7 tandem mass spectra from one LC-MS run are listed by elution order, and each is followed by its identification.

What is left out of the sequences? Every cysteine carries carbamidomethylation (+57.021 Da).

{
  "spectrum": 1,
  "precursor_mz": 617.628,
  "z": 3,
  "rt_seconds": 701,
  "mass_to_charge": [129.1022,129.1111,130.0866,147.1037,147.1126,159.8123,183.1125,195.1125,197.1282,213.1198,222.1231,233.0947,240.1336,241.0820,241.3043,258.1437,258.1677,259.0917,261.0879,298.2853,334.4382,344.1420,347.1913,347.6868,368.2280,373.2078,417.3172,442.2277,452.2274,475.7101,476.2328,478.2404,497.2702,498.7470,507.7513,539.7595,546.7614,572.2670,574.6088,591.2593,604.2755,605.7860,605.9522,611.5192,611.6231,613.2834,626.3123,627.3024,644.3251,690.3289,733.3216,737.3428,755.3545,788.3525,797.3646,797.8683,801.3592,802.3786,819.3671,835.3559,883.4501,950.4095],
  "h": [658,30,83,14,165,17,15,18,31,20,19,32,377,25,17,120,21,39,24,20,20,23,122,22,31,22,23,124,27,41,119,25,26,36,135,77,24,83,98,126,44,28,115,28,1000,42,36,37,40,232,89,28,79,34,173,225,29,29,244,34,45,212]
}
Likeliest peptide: EKKEEEKMEVDEAEK 99%
Explained peaks: 129.1022 y1-H2O+, 130.0866 y1-NH3+, 147.1126 y1+, 233.0947 internal-ME-CO, 240.1336 b2-H2O+, 241.0820 internal-EE-H2O, 258.1437 b2+, 259.0917 internal-EE, 261.0879 internal-ME, 344.1420 internal-EVD, 347.1913 y3+, 368.2280 b3-H2O+, 442.2277 b7-H2O++, 475.7101 y8++, 476.2328 y4+, 497.2702 b4-H2O+, 507.7513 b8-H2O++, 539.7595 y9++, 572.2670 b9-H2O++, 574.6088 y14+++, 591.2593 y5+, 604.2755 y10++, 611.6231 p-H2O+++, 626.3123 b5-H2O+, 627.3024 b5-NH3+, 644.3251 b5+, 690.3289 y6+, 733.3216 y12++, 755.3545 b6-H2O+, 788.3525 b13++, 797.3646 y13++, 797.8683 y13++ isotope, 801.3592 y7-H2O+, 819.3671 y7+, 883.4501 b7-H2O+, 950.4095 y8+

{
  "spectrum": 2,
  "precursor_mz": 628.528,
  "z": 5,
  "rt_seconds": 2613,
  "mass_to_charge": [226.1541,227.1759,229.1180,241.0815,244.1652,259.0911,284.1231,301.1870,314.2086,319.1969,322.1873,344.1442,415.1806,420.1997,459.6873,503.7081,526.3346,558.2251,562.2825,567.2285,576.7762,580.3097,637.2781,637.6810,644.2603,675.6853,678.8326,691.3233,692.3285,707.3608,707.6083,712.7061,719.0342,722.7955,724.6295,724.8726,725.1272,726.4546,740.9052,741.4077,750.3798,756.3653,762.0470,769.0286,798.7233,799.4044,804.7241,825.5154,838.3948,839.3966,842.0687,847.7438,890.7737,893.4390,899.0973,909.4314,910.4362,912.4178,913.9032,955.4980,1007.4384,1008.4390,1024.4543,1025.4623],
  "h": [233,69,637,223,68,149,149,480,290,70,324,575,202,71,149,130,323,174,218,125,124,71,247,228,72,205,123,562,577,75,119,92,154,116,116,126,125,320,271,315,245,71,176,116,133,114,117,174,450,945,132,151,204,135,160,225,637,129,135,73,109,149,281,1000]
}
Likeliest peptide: (+43.01)-TVIIKEEEEDTAEKPGKEEDVVTPKPGK 90%
Explained peaks: 301.1870 y3+, 526.3346 y5+, 675.6853 y19+++, 692.3285 b12-H2O++, 726.4546 y7+, 740.9052 y14++, 741.4077 y14++ isotope, 804.7241 y22+++, 825.5154 y8+, 847.7438 y23+++, 955.4980 y18++

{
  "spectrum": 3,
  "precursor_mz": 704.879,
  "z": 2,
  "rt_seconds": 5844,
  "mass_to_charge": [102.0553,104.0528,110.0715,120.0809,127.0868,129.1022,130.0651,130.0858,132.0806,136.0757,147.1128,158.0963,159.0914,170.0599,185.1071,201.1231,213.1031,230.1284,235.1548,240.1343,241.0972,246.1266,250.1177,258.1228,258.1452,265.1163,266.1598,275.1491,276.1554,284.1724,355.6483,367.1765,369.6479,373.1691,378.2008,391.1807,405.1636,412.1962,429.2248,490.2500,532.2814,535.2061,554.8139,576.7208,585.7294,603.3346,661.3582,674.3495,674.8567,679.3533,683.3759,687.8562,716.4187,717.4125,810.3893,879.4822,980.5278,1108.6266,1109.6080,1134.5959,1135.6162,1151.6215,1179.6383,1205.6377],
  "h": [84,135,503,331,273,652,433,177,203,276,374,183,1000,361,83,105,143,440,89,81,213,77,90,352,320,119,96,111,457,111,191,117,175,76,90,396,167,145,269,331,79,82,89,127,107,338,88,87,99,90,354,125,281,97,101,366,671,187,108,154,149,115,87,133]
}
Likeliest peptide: (+43.01)-WAKTYLLVDEK 90%; alternatively WAK(+43.01)TYLLVDEK 10%
Same sequence; the site is what is uncertain.
Explained peaks, assuming the first: 102.0553 Imm-E, 129.1022 y1-H2O+, 130.0858 y1-NH3+, 136.0757 Imm-Y, 147.1128 y1+, 159.0914 Imm-W, 258.1452 y2-H2O+, 265.1163 internal-TY, 276.1554 y2+, 373.1691 y3-H2O+, 378.2008 internal-TYL, 391.1807 y3+, 412.1962 b3-NH3+, 429.2248 b3+, 490.2500 y4+, 554.8139 y9++, 603.3346 y5+, 716.4187 y6+, 879.4822 y7+, 980.5278 y8+, 1108.6266 y9+

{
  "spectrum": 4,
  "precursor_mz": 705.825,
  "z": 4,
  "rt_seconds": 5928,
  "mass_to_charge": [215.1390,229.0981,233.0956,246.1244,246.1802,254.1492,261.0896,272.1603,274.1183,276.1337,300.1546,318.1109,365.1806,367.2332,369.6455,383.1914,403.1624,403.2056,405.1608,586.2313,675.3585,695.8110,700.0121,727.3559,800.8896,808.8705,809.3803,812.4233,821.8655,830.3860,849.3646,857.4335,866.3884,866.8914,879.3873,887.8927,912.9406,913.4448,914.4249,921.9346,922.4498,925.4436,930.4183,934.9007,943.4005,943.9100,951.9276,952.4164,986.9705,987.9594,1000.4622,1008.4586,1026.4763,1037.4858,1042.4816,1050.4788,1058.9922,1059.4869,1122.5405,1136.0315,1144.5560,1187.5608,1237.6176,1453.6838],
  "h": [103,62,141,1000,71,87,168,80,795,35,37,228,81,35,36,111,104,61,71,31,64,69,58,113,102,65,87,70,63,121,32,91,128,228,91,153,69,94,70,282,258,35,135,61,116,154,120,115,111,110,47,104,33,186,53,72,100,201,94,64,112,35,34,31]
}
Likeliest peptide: (+43.01)-SWMEGLTLQDYSEHCKHNESVVK 99%
Explained peaks: 246.1802 y2+, 272.1603 y5-H2O++, 675.3585 y6+, 727.3559 y12++, 808.8705 y13++, 812.4233 y7+, 866.3884 y14++, 866.8914 y14++ isotope, 930.4183 y15++, 986.9705 y16++, 1037.4858 y17++, 1122.5405 y19++, 1237.6176 y10+, 1453.6838 y12+

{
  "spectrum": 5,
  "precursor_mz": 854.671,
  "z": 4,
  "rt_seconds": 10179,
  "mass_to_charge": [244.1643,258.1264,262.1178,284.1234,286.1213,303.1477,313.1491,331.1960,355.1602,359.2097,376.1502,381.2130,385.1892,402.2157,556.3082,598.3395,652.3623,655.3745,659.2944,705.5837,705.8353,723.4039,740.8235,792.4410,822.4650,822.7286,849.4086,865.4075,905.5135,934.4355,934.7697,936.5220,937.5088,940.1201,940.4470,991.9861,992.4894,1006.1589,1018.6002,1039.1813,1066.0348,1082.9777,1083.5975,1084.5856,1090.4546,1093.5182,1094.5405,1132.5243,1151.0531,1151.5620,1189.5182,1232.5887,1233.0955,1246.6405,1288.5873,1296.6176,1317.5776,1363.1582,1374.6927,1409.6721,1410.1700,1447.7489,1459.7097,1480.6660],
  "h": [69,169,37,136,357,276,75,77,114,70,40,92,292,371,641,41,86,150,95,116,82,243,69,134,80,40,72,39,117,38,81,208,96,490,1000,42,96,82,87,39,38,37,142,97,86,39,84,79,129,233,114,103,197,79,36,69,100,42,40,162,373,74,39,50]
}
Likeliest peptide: (+43.01)-KMVPVPEGAYGNFFEEHCYVILHVPQSPK 98%
Explained peaks: 244.1643 y2+, 262.1178 internal-NF, 284.1234 internal-PEG, 286.1213 b2-NH3+, 303.1477 b2+, 313.1491 internal-PQS, 331.1960 y3+, 355.1602 internal-PEGA, 385.1892 b3-NH3+, 402.2157 b3+, 556.3082 y5+, 598.3395 b5+, 655.3745 y6+, 659.2944 b17+++, 792.4410 y7+, 905.5135 y8+, 940.1201 y24+++, 940.4470 y24+++ isotope, 991.9861 y16++, 992.4894 y16++ isotope, 1018.6002 y9+, 1151.0531 y19++, 1151.5620 y19++ isotope, 1232.5887 y20++, 1233.0955 y20++ isotope, 1296.6176 y22++, 1409.6721 y24++, 1410.1700 y24++ isotope
Likely co-fragmented peptide: DPYSNYGHGVVQYFNVASAIYAK, charge 3, m/z 855.08; its peaks: 376.1502 b3+, 381.2130 y3+, 652.3623 y6+, 723.4039 y7+, 822.4650 y8+, 1090.4546 b10+, 1189.5182 b11+, 1246.6405 y11+, 1317.5776 b12+, 1374.6927 y12+

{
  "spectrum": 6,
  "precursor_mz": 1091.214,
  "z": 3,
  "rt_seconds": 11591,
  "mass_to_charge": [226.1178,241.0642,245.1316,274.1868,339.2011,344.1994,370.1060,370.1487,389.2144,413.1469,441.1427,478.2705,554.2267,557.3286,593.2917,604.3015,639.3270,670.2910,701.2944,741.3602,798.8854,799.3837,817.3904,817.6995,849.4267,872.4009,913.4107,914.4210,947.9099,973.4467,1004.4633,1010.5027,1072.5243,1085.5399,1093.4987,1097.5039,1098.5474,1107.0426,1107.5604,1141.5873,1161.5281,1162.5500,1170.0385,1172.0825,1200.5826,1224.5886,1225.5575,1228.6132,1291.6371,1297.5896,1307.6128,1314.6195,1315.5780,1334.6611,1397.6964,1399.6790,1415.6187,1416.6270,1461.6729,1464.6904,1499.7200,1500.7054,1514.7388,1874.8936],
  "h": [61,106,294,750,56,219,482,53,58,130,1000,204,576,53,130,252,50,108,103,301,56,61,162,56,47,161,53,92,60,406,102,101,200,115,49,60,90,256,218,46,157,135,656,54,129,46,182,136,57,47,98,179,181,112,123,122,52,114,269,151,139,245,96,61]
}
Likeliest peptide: IMVMENVNKPQLWNIFNQVTMHSQDVR 99%
Explained peaks: 226.1178 internal-PQ, 245.1316 b2+, 274.1868 y2+, 339.2011 internal-PQL, 344.1994 b3+, 389.2144 y3+, 604.3015 y5+, 639.3270 internal-PQLWN, 701.2944 b6-NH3+, 741.3602 y6+, 799.3837 b7-H2O+, 817.3904 b7+, 849.4267 b14++, 872.4009 y7+, 913.4107 b8-H2O+, 914.4210 b8-NH3+, 973.4467 y8+, 1072.5243 y9+, 1085.5399 p-NH3+++, 1098.5474 y18-NH3++, 1107.0426 y18++, 1141.5873 b19-NH3++, 1200.5826 y10+, 1297.5896 y11-NH3+, 1314.6195 y11+, 1334.6611 b22++, 1461.6729 y12+, 1464.6904 y24++, 1499.7200 b25++, 1874.8936 y15+

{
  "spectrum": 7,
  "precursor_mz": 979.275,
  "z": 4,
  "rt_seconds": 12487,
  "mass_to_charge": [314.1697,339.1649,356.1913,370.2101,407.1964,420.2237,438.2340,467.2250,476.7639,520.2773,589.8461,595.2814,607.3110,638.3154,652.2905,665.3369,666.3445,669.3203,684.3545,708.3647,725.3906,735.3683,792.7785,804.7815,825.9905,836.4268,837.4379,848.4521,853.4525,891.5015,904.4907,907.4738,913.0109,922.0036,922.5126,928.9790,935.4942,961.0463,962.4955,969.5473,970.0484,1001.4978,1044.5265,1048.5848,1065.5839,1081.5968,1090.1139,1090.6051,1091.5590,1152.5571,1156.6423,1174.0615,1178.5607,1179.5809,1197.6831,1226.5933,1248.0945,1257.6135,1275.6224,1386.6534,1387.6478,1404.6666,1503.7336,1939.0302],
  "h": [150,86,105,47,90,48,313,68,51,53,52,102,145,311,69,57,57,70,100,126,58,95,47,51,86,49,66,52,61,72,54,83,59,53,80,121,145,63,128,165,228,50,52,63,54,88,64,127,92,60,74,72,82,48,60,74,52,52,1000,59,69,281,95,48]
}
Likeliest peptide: QQVQQLQVLLLQAHGGTLPGSITVEPSENLQSLMEK 90%
Explained peaks: 339.1649 b3-NH3+, 356.1913 b3+, 370.2101 internal-QQL, 407.1964 y3+, 467.2250 b4-NH3+, 520.2773 y4+, 595.2814 b5-NH3+, 607.3110 y5+, 638.3154 y11++, 669.3203 internal-PSENLQ, 708.3647 b6-NH3+, 725.3906 b6+, 735.3683 y6+, 836.4268 b7-NH3+, 848.4521 y7+, 853.4525 b7+, 913.0109 b17-H2O++, 922.0036 b17++, 922.5126 b17++ isotope, 935.4942 b8-NH3+, 962.4955 y8+, 969.5473 b18-H2O++, 970.0484 b18-NH3++, 1048.5848 b9-NH3+, 1090.1139 b21-H2O++, 1090.6051 b21-NH3++, 1178.5607 y10+, 1257.6135 y11-H2O+, 1275.6224 y11+, 1386.6534 y12-H2O+, 1387.6478 y12-NH3+, 1404.6666 y12+, 1503.7336 y13+

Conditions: Organism of origin: Homo sapiens. Recorded for this sample: strain: LoVo. The protease used was trypsin. Tandem mass spectra were obtained by HCD.